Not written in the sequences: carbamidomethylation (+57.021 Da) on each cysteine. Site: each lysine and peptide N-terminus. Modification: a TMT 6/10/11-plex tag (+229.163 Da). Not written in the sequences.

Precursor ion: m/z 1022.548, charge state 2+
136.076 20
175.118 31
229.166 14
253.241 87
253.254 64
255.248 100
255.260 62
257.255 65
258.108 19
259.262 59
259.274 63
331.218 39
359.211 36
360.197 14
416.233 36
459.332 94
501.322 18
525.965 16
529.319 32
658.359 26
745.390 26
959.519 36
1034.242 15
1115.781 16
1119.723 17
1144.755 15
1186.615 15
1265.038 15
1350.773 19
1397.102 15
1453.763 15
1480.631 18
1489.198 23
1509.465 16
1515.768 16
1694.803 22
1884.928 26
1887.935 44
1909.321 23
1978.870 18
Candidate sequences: {"EGIESLTVQELQQANR": "very strong"}
Modified residues: only the fixed ones
Theoretical neutral mass: 2043.0799 Da
Matched intensity: 25%
Bond coverage: 9 of 15
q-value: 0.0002
Protein: Mitochondrial proton/calcium exchanger protein (MGAL_10B055056, A0A8B6GYG8)
Protein's organism: Mytilus galloprovincialis
Measured neutral mass: 2043.081 Da
Ions assigned:
* 175.12 = y1
* 331.22 = a1
* 359.21 = b1
* 360.20 = y3
* 416.23 = b2
* 501.32 = a3
* 529.32 = b3
* 658.36 = b4
* 745.39 = b5
* 959.52 = b7
* 1186.62 = y10
* 1515.77 = y13

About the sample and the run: Biological source: Mytilus galloprovincialis. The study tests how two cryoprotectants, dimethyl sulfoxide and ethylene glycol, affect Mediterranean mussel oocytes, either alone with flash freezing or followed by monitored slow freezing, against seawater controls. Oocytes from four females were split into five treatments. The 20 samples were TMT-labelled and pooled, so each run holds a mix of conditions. Sample conditions: material: oocytes; multiplexed conditions: seawater control, DMSO 1.5 M, ethylene glycol 1.5 M, each cryoprotectant with flash freezing or monitored slow freezing; fraction: 3. Protease for the digest: trypsin. Instrument = LTQ Orbitrap Elite.